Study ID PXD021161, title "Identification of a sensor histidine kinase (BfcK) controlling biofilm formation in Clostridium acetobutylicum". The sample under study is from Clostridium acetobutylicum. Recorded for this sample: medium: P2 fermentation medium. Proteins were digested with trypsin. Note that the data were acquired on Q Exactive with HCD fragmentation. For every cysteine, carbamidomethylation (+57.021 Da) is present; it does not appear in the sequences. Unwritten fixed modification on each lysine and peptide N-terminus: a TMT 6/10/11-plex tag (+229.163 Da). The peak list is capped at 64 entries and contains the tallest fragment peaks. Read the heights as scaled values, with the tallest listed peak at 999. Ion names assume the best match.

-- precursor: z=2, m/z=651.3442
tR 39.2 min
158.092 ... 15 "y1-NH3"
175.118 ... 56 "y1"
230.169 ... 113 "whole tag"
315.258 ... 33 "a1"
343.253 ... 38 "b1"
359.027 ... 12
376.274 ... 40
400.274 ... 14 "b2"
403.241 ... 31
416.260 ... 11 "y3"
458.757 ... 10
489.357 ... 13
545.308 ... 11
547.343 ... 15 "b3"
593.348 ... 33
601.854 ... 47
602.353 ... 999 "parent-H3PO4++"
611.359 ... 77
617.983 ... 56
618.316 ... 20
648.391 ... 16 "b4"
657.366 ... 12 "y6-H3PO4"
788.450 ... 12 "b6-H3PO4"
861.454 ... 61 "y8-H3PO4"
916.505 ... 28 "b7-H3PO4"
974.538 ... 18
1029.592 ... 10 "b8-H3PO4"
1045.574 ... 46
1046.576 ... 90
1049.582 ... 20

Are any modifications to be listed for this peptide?
Yes. Modification list: phosphorylation on S6.

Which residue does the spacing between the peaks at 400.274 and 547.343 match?
The spacing comes out at 147.069. That corresponds to phenylalanine (F), residue mass 147.068.

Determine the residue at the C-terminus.
R (arginine).

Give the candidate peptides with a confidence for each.
IGFTAS[+79.9663]QIR - 95%

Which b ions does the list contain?
b1, b2, b3 and b4.

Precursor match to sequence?
The error is -0.4 ppm relative to the theoretical m/z of 651.3444.